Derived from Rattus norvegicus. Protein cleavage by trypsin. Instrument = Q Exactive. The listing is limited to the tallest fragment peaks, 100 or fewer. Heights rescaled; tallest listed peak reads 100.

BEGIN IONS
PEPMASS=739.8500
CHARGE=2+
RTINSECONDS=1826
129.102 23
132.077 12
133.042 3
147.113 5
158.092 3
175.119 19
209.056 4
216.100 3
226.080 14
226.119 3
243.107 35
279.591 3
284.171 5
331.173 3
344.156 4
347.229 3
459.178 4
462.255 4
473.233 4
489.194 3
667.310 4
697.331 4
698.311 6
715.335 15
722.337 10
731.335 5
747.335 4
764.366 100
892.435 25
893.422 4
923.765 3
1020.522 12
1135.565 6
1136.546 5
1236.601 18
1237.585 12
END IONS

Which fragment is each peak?
y1 = 175.119 | y6 = 667.310 | y7 = 764.366 | y8 = 892.435 | y9 = 1020.522 | y10 = 1135.565 | y11 = 1236.601 | b2 = 243.107 | b3 = 344.156 | b4 = 459.178 | b6 = 715.335 | y1-NH3 = 158.092 | y7-NH3 = 747.335 | b2-NH3 = 226.080 | b6-H2O = 697.331 | b6-NH3 = 698.311 | p-NH3++ = 731.335 | internal-QP = 226.119 | internal-QTDK = 473.233

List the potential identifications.
NQTDKQPSGSFNR (confident, 99%)

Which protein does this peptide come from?
Leiomodin-1 (Lmod1, A0A0G2K0D3), residues 53 to 65.

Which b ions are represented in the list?
b2, b3, b4 and b6.

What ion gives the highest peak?
Ion y7 is the peak at m/z 764.366: the last 7 residues (PSGSFNR), charge 1+.

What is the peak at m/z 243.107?
m/z 243.107 = b2; the first 2 residues (NQ), charge 1+.